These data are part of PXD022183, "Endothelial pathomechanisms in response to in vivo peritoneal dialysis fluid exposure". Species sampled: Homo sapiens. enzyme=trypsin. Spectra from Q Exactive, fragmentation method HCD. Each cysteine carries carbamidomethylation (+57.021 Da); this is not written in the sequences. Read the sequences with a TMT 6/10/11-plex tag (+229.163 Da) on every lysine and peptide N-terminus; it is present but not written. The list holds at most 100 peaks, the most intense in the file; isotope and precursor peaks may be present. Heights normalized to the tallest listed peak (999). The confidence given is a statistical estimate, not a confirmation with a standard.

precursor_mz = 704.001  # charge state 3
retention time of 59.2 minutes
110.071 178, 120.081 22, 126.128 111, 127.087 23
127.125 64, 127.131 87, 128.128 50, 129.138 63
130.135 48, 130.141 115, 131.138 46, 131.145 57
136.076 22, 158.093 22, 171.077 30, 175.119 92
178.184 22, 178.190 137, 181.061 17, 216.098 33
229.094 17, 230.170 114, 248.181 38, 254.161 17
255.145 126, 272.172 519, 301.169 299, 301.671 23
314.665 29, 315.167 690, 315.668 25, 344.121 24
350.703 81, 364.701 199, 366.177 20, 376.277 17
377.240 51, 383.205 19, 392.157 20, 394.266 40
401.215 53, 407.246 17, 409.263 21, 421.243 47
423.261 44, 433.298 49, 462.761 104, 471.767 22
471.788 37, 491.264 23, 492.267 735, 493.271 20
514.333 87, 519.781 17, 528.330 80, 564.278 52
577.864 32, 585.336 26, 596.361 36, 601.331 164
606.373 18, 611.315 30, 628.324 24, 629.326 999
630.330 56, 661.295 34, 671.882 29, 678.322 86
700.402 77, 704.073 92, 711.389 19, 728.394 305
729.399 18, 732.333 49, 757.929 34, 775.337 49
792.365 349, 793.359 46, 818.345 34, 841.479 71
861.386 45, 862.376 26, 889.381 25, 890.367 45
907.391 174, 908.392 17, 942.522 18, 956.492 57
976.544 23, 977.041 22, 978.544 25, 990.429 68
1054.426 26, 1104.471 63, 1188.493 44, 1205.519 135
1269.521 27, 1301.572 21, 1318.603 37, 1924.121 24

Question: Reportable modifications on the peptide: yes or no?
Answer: Yes, it bears oxidation on M8 and deamidation on N9.

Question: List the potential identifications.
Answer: FDHVITNM[+15.9949]N[+0.9840]NNYEPR
Assignment confidence: confident, 99%

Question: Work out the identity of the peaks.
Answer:
| m/z | ion |
|---|---|
| 110.07 | immonium H |
| 120.08 | immonium F |
| 126.13 | reporter ion |
| 127.13 | reporter ion |
| 127.13 | reporter ion |
| 128.13 | reporter ion |
| 129.14 | reporter ion |
| 130.14 | reporter ion |
| 130.14 | reporter ion |
| 131.14 | reporter ion |
| 131.15 | reporter ion |
| 136.08 | immonium Y |
| 158.09 | y1-NH3 |
| 175.12 | y1 |
| 216.10 | internal-TN |
| 229.09 | internal-NN |
| 230.17 | tag ion |
| 254.16 | y2-H2O |
| 255.15 | y2-NH3 |
| 272.17 | y2 |
| 315.17 | b3++ |
| 315.67 | b3++ isotope |
| 344.12 | internal-N[+0.9840]NN |
| 364.70 | b4++ |
| 377.24 | b1 |
| 383.21 | y3-H2O |
| 392.16 | internal-NNY |
| 401.22 | y3 |
| 421.24 | b5++ |
| 462.76 | b6-H2O++ |
| 471.77 | b6++ |
| 492.27 | b2 |
| 493.27 | b2 isotope |
| 519.78 | b7-H2O++ |
| 564.28 | y4 |
| 601.33 | a3 |
| 611.32 | b3-H2O |
| 629.33 | b3 |
| 630.33 | b3 isotope |
| 661.30 | y5-NH3 |
| 678.32 | y5 |
| 700.40 | a4 |
| 728.39 | b4 |
| 729.40 | b4 isotope |
| 732.33 | y12-H2O++ |
| 775.34 | y6-NH3 |
| 792.37 | y6 |
| 841.48 | b5 |
| 889.38 | y7-H2O |
| 890.37 | y7-NH3 |
| 907.39 | y7 |
| 908.39 | y7 isotope |
| 942.52 | b6 |
| 990.43 | y8-CH4SO |
| 1054.43 | y8 |
| 1104.47 | y9-CH4SO |
| 1205.52 | y10-CH4SO |
| 1269.52 | y10 |
| 1318.60 | y11-CH4SO |

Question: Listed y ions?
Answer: y1, y2, y3, y4, y5, y6, y7, y8 and y10.

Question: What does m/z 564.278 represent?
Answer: That peak, m/z 564.278, is y4: the last 4 residues (YEPR), charge 1+.